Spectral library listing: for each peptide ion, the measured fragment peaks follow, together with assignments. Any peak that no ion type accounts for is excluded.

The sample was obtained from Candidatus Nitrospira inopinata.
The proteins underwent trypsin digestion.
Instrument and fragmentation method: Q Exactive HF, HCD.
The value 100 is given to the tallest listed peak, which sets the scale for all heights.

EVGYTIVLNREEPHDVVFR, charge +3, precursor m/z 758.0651
175.119; 23 = y1
193.098; 11 = int(GY-CO)
201.124; 58 = a2
211.108; 17 = b2-H2O
221.093; 3 = int(GY)
229.119; 12 = b2
268.130; 5 = b3-H2O
286.140; 8 = b3
304.130; 8 = int(GYT-H2O)
322.141; 7 = int(GYT)
386.710; 4 = y6++
421.208; 4 = int(VGYT)
431.193; 5 = b4-H2O
435.237; 8 = y7++
520.326; 31 = y4
532.242; 10 = b5-H2O
635.351; 10 = y5
642.326; 6 = y10++
699.351; 11 = y11++
752.060; 4 = precursor-H2O+++
755.893; 31 = y12++
772.412; 4 = y6
796.917; 4 = y13-NH3++
805.428; 60 = y13++
861.969; 49 = y14++
869.465; 20 = y7
903.983; 6 = y15-NH3++
912.493; 83 = y15++
994.025; 16 = y16++
998.516; 4 = y8
1013.531; 5 = y17-H2O++
1022.536; 100 = y17++
1072.073; 4 = y18++
Certainty: confident, 99%

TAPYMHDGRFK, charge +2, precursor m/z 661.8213
110.072; 15 = imm H
129.103; 10 = y1-H2O
136.076; 7 = imm Y
145.097; 28 = a2
169.098; 3 = int(AP)
173.093; 12 = b2
233.129; 36 = int(PY-CO)
261.124; 36 = int(PY)
269.108; 4 = int(MH)
270.146; 5 = b3
380.199; 8 = y6++
392.165; 6 = int(PYM)
445.719; 13 = y7++
463.203; 4 = int(APYM)
507.305; 21 = y4
527.252; 15 = y8++
566.773; 11 = y9-H2O++
575.778; 100 = y9++
611.297; 8 = y10++
622.333; 17 = y5
644.250; 4 = int(PYMHD)
741.380; 3 = y6-H2O
759.391; 40 = y6
872.422; 3 = y7-H2O
890.432; 38 = y7
1053.496; 17 = y8
1150.550; 21 = y9
Certainty: confident, 99%

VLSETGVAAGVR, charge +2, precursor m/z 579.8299
86.097; 58 = imm L/I
102.056; 4 = imm E
112.087; 4 = imm R-NH3
158.093; 4 = y1-NH3
173.129; 4 = int(LS-CO)
175.119; 39 = y1
183.113; 3 = int(LS-H2O)
185.165; 100 = a2
189.087; 7 = int(SE-CO)
201.124; 6 = int(LS)
213.160; 40 = b2
217.082; 11 = int(SE)
257.161; 6 = y2-NH3
282.181; 6 = b3-H2O
300.119; 3 = int(SET-H2O)
300.192; 7 = b3
318.130; 5 = int(SET)
331.210; 7 = y3
402.247; 12 = y4
464.747; 5 = y10-H2O++
473.284; 23 = y5
572.353; 9 = y6
629.374; 36 = y7
730.422; 44 = y8
859.464; 16 = y9
928.486; 6 = y10-H2O
946.497; 100 = y10
1059.581; 6 = y11
Certainty: confident, 99%

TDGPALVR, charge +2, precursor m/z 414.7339
70.066; 73 = imm P
72.082; 29 = imm V
74.061; 89 = a1
86.097; 73 = imm L/I
88.040; 5 = imm D
112.087; 6 = imm R-NH3
127.087; 48 = int(GP-CO)
145.061; 6 = int(DG-CO)
155.082; 17 = int(GP)
158.093; 7 = y1-NH3
169.097; 7 = int(PA)
173.056; 9 = int(DG)
175.119; 54 = y1
189.087; 48 = a2
199.072; 6 = b2-H2O
217.082; 47 = b2
226.119; 9 = int(GPA)
256.093; 7 = b3-H2O
257.161; 6 = y2-NH3
274.103; 8 = b3
274.188; 20 = y2
278.185; 43 = y5++
306.695; 8 = y6++
387.272; 28 = y3
458.309; 44 = y4
555.363; 32 = y5
612.384; 100 = y6
709.403; 9 = y7-H2O
727.411; 13 = y7
Certainty: confident, 99%

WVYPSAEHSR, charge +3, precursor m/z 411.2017
102.056; 10 = imm E
110.072; 19 = imm H
112.088; 5 = imm R-NH3
136.076; 67 = imm Y
157.097; 12 = int(PS-CO)
159.092; 61 = imm W
175.119; 39 = y1
185.093; 11 = int(PS)
200.110; 6 = y3++
233.129; 9 = int(YP-CO)
258.161; 47 = a2
261.124; 8 = int(YP)
262.152; 13 = y2
286.155; 8 = b2
334.660; 7 = y6-H2O++
343.665; 15 = y6++
383.186; 8 = y7-H2O++
392.192; 100 = y7++
399.211; 26 = y3
473.724; 9 = y8++
528.253; 17 = y4
599.291; 30 = y5
668.314; 6 = y6-H2O
686.323; 68 = y6
783.376; 52 = y7
Certainty: confident, 99%

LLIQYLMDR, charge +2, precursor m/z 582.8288
84.045; 2 = imm Q-NH3
86.097; 100 = imm L/I
101.072; 3 = imm Q
104.054; 2 = imm M
112.087; 1 = imm R-NH3
136.076; 2 = imm Y
158.093; 1 = y1-NH3
175.119; 26 = y1
199.181; 60 = a2
214.155; 1 = int(IQ-CO)
227.176; 49 = b2
242.150; 14 = int(IQ)
249.161; 1 = int(YL-CO)
264.134; 1 = int(QY-CO)
273.120; 2 = y2-NH3
277.155; 2 = int(YL)
290.147; 4 = y2
292.130; 2 = int(QY)
340.261; 3 = b3
355.234; 3 = int(LIQ)
404.161; 3 = y3-NH3
404.196; 8 = y6-H2O++
405.214; 6 = int(IQY)
421.187; 10 = y3
517.245; 1 = y4-NH3
518.299; 2 = int(LIQY)
534.272; 15 = y4
680.308; 2 = y5-NH3
697.335; 47 = y5
807.384; 5 = y6-H2O
808.368; 14 = y6-NH3
825.394; 43 = y6
938.478; 42 = y7
1051.563; 6 = y8
Certainty: confident, 99%